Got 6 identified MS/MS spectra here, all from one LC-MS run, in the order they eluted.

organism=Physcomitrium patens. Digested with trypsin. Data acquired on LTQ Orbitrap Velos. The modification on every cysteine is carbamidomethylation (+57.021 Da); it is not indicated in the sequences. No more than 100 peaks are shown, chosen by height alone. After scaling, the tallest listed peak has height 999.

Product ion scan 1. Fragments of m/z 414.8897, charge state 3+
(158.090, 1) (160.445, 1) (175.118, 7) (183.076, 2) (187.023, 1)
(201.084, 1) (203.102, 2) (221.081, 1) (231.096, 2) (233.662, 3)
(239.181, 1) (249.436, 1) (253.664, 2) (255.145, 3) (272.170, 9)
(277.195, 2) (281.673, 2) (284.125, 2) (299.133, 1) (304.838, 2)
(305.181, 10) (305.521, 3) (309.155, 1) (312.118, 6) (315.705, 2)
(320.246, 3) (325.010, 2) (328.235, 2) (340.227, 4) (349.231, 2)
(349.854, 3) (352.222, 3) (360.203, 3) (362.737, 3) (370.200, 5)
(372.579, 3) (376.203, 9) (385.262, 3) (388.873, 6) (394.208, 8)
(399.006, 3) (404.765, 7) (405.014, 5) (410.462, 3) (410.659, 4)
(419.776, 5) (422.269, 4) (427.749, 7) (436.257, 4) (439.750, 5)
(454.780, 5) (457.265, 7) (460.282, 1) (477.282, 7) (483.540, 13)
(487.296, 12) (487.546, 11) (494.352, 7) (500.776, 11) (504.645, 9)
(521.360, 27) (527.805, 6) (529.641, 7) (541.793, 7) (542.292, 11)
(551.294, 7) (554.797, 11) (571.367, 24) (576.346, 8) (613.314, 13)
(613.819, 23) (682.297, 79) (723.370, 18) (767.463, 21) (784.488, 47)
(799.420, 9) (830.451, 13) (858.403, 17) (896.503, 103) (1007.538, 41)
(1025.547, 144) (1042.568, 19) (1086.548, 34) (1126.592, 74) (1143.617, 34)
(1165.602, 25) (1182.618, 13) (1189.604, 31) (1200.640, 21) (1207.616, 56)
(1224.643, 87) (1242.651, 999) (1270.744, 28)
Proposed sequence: [+42.0106]-GTEESRRIPR
Confidence: 0.90
PTMs: acetylation on the N-terminus
Mass error: -0.3 ppm
Bonds covered: 8 of 9
From protein: Thiamine phosphate synthase (LOC112291515, A0A7I4FCB2)
Position in protein: 133-142
Protein's organism: Physcomitrium patens
Order not shown by the fragments: none
Fragment ions: 158.090 [y1-NH3], 175.118 [y1], 183.076 [b2-H2O], 201.084 [b2], 255.145 [y2-NH3], 272.170 [y2], 305.181 [y7 3+], 312.118 [b3-H2O], 349.231 [y5 2+], 385.262 [y3], 457.265 [y7 2+], 767.463 [y6-NH3], 784.488 [y6], 858.403 [b7], 896.503 [y7-NH3], 1025.547 [y8-NH3], 1042.568 [y8], 1126.592 [y9-NH3], 1143.617 [y9], 1242.651 [precursor]

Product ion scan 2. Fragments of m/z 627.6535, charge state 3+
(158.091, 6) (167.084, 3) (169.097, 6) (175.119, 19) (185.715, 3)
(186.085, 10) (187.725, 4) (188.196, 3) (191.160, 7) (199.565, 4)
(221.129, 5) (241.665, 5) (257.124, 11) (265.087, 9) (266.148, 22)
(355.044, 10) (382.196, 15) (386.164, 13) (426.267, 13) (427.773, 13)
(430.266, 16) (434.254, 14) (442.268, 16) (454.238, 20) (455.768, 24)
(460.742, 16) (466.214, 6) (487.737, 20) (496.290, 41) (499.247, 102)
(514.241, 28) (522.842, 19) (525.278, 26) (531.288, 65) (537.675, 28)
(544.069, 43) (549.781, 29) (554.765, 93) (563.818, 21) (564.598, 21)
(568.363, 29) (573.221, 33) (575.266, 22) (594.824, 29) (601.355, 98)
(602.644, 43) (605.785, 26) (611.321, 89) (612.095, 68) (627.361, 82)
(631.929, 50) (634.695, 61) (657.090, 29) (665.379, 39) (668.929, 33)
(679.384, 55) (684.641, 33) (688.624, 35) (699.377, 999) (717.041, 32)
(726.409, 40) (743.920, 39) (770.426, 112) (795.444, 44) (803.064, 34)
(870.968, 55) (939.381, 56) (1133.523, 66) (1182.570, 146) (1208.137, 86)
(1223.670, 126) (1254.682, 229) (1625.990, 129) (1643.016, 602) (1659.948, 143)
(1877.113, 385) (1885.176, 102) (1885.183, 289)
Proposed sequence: NAAELIAQDNAAPAPSTAR
Confidence: 0.90
PTMs: none
Mass error: -0.1 ppm
Bonds covered: 8 of 18
From protein: spermidine synthase (LOC112279130, A9RFU9)
Position in protein: 18-36
Protein's organism: Physcomitrium patens
Order not shown by the fragments: N1-A2, I6-A11, P13-A14, P15-A18
Fragment ions: 158.091 [a2], 175.119 [y1], 186.085 [b2], 257.124 [b3], 266.148 [y5 2+], 386.164 [b4], 426.267 [LIAQ internal], 499.247 [b5], 531.288 [y5], 699.377 [y7], 770.426 [y8], 1182.570 [b12]

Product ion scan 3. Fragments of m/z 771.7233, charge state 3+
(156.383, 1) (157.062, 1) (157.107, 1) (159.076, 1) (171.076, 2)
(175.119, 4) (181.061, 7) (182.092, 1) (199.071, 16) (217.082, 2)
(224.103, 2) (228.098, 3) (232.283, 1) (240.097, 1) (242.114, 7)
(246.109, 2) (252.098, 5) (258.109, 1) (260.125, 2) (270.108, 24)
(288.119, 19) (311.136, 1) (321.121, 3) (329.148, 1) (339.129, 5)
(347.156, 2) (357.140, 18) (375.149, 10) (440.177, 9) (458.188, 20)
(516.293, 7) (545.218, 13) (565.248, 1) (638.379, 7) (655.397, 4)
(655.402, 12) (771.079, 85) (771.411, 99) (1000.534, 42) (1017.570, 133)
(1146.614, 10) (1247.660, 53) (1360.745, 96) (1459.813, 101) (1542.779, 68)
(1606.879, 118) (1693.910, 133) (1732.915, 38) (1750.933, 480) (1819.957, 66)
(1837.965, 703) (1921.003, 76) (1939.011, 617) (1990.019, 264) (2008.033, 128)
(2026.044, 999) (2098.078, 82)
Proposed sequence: [+42.0106]-SSASTSGSFVLTEPQHPVAGRR
Confidence: 0.99
PTMs: acetylation on the N-terminus
Mass error: -1.2 ppm
Bonds covered: 14 of 21
From protein: Uncharacterized protein (LOC112290935, A0A2K1JGV3)
Position in protein: 2-23
Protein's organism: Physcomitrium patens
Order not shown by the fragments: S1-S2, P14-H16, P17-R21
Fragment ions: 157.107 [y1-H2O], 159.076 [SA internal], 175.119 [y1], 199.071 [b2-H2O], 217.082 [b2], 228.098 [SAS-H2O internal], 246.109 [SAS internal], 260.125 [a3], 270.108 [b3-H2O], 288.119 [b3], 347.156 [a4], 357.140 [b4-H2O], 375.149 [b4], 458.188 [b5-H2O], 545.218 [b6-H2O], 655.402 [y6], 1000.534 [y9-NH3], 1017.570 [y9], 1146.614 [y10], 1247.660 [y11], 1360.745 [y12], 1459.813 [y13], 1606.879 [y14], 1693.910 [y15], 1732.915 [y16-H2O], 1750.933 [y16], 1819.957 [y17-H2O], 1837.965 [y17], 1921.003 [y18-H2O], 1939.011 [y18], 2008.033 [y19-H2O], 2026.044 [y19]

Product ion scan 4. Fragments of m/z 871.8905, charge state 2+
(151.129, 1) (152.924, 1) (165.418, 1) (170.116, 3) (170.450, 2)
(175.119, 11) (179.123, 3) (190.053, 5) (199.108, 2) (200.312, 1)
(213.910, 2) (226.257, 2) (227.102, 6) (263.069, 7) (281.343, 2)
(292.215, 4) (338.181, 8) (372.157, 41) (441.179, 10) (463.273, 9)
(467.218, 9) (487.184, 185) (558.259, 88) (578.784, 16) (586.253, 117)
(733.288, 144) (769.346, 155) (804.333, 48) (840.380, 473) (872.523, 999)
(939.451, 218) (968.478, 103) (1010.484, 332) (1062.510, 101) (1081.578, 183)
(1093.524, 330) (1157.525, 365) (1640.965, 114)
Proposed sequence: [-17.0265]-QLM[+15.9949]DVM[+15.9949]AVASTNEYR
Confidence: 0.99
PTMs: cyclisation to pyroglutamate on the N-terminus, oxidation on M3 and oxidation on M6
Mass error: +0.8 ppm
Bonds covered: 9 of 14
From protein: phosphoenolpyruvate carboxylase (LOC112286857, A0A2K1K2T8)
Position in protein: 711-725
Protein's organism: Physcomitrium patens
Order not shown by the fragments: Q1-M3, S10-E13
Fragment ions: 175.119 [y1], 263.069 [M[+15.9949]D internal], 338.181 [y2], 372.157 [b3], 487.184 [b4], 558.259 [a5], 586.253 [b5], 733.288 [b6], 769.346 [y6], 840.380 [y7], 939.451 [y8], 1010.484 [y9], 1093.524 [y10-CH4SO], 1157.525 [y10]

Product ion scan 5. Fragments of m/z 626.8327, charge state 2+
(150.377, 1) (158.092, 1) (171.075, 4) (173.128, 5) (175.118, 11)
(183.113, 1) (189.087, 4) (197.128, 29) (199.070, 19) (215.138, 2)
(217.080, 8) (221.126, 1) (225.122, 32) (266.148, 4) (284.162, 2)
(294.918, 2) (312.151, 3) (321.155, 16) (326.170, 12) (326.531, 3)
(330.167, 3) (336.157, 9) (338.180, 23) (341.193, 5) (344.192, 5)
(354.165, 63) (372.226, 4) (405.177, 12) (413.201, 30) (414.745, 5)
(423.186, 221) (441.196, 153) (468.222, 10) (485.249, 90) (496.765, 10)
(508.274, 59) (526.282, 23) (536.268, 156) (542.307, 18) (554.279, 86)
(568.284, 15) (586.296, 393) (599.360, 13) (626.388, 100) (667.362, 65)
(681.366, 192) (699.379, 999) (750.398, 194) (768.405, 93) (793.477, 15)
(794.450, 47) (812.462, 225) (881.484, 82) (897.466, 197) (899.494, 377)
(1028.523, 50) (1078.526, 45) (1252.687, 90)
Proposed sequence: [-17.0265]-QLESLLTFYR
Confidence: 0.99
PTMs: cyclisation to pyroglutamate on the N-terminus
Mass error: +0.7 ppm
Bonds covered: 8 of 9
From protein: Nuclear pore protein (LOC112283147, A0A2K1KGC8)
Position in protein: 755-764
Protein's organism: Physcomitrium patens
Order not shown by the fragments: Q1-L2
Fragment ions: 158.092 [y1-NH3], 175.118 [y1], 189.087 [ES-CO internal], 197.128 [a2], 199.070 [ES-H2O internal], 215.138 [LT internal], 217.080 [ES internal], 225.122 [b2], 312.151 [LES-H2O internal], 321.155 [y2-NH3], 326.170 [a3], 330.167 [LES internal], 336.157 [b3-H2O], 338.180 [y2], 354.165 [b3], 413.201 [a4], 423.186 [b4-H2O], 441.196 [b4], 468.222 [y3-NH3], 485.249 [y3], 526.282 [a5], 536.268 [b5-H2O], 554.279 [b5], 568.284 [y4-H2O], 586.296 [y4], 667.362 [b6], 681.366 [y5-H2O], 699.379 [y5], 750.398 [b7-H2O], 768.405 [b7], 794.450 [y6-H2O], 812.462 [y6], 881.484 [y7-H2O], 897.466 [b8-H2O], 899.494 [y7]

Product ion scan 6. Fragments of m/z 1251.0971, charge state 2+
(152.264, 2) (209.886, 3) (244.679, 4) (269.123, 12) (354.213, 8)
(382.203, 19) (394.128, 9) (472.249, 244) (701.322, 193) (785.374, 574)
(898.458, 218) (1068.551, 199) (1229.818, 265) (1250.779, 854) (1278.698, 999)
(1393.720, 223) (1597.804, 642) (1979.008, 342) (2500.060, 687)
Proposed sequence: DDYEPGNLGFDPLGLLPTDPAER
Confidence: 0.90
PTMs: none
Mass error: +1.5 ppm
Bonds covered: 8 of 22
From protein: Chlorophyll a-b binding protein, chloroplastic (LOC112292747, A9SNV6)
Position in protein: 180-202
Protein's organism: Physcomitrium patens
Order not shown by the fragments: D1-E4, P5-L8, G9-F10, P12-L13, G14-L15, P17-D19, P20-R23
Fragment ions: 269.123 [PGN internal], 382.203 [PGNL internal], 472.249 [y4], 785.374 [y7], 898.458 [y8], 1068.551 [y10], 1278.698 [y12], 1393.720 [y13], 1597.804 [y15], 1979.008 [y19]